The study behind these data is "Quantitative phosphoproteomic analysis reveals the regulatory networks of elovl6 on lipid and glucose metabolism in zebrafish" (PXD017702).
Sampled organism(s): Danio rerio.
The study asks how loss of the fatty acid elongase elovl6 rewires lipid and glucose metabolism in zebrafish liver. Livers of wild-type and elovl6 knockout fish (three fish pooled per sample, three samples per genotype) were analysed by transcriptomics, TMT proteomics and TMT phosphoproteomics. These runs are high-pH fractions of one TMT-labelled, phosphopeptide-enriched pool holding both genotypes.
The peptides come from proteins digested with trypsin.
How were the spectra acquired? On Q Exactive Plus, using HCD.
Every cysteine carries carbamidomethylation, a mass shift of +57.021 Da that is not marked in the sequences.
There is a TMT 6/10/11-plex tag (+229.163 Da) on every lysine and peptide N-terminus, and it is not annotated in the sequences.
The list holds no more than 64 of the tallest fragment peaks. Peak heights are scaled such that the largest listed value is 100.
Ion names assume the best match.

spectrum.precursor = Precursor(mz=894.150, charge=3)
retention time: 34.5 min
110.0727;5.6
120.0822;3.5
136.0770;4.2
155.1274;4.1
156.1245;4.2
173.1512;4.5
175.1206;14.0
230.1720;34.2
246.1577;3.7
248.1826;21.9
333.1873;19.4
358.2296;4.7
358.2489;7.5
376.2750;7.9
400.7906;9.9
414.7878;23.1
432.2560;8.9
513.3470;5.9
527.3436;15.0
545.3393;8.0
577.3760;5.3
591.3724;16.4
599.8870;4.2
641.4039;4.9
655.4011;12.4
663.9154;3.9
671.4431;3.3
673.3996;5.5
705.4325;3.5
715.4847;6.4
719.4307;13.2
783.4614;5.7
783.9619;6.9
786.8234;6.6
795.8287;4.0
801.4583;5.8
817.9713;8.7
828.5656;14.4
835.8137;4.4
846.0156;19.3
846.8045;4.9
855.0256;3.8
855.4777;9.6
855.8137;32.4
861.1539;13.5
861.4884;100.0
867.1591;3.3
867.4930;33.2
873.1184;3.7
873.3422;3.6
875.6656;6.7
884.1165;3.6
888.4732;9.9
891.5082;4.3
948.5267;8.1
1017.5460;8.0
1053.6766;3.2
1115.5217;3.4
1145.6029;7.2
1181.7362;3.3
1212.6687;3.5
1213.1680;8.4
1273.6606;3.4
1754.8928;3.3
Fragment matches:
- 175.12: y1 +R
- 246.16: y2 +A
- 333.19: y3 +S
- 432.26: y4 +V
- 545.34: y5 +L
- 673.40: y6 +Q
- 801.46: y7 +Q
- 948.53: y8 +F
- 1115.52: y9 +S[+79.9663]
- 358.23: b1 +Q
- 715.48: b2 +K
- 358.25: b2++
- 828.57: b3 +L
- 414.79: b3++
- 1053.68: b5 +PQ
- 527.34: b5++
- 1181.74: b6 +Q
- 591.37: b6++
- 655.40: b7++ +Q
- 719.43: b8++ +Q
- 783.46: b9++ +Q
- 1017.55: y9-H3PO4
- 1145.60: y10-H3PO4
- 1273.66: y11-H3PO4
- 1754.89: y15-H3PO4
- 817.97: b10-H3PO4++
- 891.51: b11-H3PO4++
- 861.49: prec-H3PO4+++
- 888.47: prec-NH3+++
- 120.08: imm(F)
- 230.17: cleaved tag
- 783.96: b9++ isotope
Likeliest peptide: QKLPQQQQQS[+79.9663]FQQLVSAR
Assignment confidence: very high, 99%
Formula: C108[13C]8H193N32[15N]2O36P; Calculated monoisotopic mass: 2679.4263 Da; Intensity explained: 60%; Bonds covered: 16 of 17; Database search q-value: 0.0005; Protein: Prospero homeobox protein 1a isoform X1 (prox1a, A0AC58HM34); Neutral mass: 2679.428 Da; Stretches of unproven order: P4-Q5